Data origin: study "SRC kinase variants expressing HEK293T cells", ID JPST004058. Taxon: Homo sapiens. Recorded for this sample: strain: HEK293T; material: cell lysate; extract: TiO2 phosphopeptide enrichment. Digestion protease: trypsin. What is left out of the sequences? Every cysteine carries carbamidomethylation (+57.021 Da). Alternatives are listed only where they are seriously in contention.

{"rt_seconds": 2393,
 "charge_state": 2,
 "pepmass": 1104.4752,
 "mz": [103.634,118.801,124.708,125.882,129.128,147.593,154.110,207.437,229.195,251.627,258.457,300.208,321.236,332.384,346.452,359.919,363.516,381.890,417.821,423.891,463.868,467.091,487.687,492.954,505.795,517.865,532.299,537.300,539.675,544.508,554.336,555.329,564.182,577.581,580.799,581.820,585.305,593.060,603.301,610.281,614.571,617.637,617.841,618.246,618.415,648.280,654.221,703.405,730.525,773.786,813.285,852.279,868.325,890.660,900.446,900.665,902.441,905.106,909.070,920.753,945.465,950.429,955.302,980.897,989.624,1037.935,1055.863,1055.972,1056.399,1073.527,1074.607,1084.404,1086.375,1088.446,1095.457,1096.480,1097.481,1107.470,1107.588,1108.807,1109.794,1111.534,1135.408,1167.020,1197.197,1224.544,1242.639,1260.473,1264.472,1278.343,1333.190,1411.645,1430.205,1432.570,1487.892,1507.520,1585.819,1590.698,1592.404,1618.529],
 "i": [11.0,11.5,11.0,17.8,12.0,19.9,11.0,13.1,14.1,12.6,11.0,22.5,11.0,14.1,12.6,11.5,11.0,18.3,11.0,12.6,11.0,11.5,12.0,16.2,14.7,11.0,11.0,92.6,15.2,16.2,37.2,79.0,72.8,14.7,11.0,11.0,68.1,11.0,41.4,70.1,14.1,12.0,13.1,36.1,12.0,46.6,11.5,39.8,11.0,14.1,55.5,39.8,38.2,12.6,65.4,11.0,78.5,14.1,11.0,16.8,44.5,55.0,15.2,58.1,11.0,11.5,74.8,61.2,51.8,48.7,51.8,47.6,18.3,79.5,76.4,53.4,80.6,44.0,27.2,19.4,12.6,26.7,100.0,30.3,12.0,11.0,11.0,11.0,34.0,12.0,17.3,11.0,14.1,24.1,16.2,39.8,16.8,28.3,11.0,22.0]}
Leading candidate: VQLNVFDEQGEEDSY(ph)DLK (prob. 0.85); else VQLNVFDEQGEEDS(ph)YDLK (prob. 0.05)
The fragments leave the site open.
PTMs: phosphorylation on Y15 | Elemental formula: C92H139N22O39P | Precursor mass error: +2.3 ppm | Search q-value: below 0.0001 | From protein: Protein diaphanous homolog 1 (DIAPH1, O60610) | Residues: 360-377 | Protein's organism: Homo sapiens | Observed mass: 2206.936 Da | Order taken from the database: V1-V5, D7-E8, G10-S14, Y15-K18
Peaks accounted for for the leading candidate:
m/z 537.300: b_5-17
m/z 554.336: b_5
m/z 618.246: y_4
m/z 868.325: y_14-18^2
m/z 945.465: b_8
m/z 1073.527: b_9
m/z 1095.457: p-18^2
m/z 1135.408: y_9
m/z 1507.520: y_12
m/z 1590.698: b_14